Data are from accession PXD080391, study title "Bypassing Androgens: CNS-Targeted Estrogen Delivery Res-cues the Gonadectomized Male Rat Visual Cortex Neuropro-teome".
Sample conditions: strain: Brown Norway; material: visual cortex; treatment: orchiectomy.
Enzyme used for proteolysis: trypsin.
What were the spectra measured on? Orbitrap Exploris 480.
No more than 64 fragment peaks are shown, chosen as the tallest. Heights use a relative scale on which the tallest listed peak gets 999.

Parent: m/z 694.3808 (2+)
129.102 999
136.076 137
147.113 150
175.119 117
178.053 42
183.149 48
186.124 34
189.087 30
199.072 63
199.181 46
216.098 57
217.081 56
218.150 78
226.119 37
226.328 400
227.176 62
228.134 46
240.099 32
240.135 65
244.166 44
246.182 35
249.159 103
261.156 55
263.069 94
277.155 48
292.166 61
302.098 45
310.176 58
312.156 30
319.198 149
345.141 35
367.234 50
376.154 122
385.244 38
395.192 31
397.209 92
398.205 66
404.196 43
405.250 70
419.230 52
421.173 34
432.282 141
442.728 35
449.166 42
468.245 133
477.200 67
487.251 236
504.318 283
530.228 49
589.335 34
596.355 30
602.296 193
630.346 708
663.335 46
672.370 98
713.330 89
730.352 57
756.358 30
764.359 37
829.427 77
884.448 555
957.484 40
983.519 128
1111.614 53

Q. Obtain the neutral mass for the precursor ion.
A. 1386.747 Da, i.e. (m/z − 1.00728) × 2.

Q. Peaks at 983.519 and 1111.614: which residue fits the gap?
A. The interval measures 128.095 and matches lysine (K), residue mass 128.095.

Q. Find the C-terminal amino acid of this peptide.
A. Lysine, i.e. K.

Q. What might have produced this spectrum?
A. LYKVPDGKPENK (99%)

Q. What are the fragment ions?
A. [(129.102, "y1-H2O"), (136.076, "immonium Y"), (147.113, "y1"), (249.159, "a2"), (261.156, "y2"), (277.155, "b2"), (312.156, "internal VPD"), (398.205, "internal PDGK"), (405.250, "b3"), (442.728, "y8(2+)"), (487.251, "y4"), (504.318, "b4"), (672.370, "y6"), (884.448, "y8"), (983.519, "y9"), (1111.614, "y10")]
Apparently also in the isolation window: ESSEQVQPTC(cam)PK, charge 2, m/z 695.32; its peaks: b2 217.081, y2 244.166, y3 404.196, y5 602.296, y6 730.352, y7 829.427, y8 957.484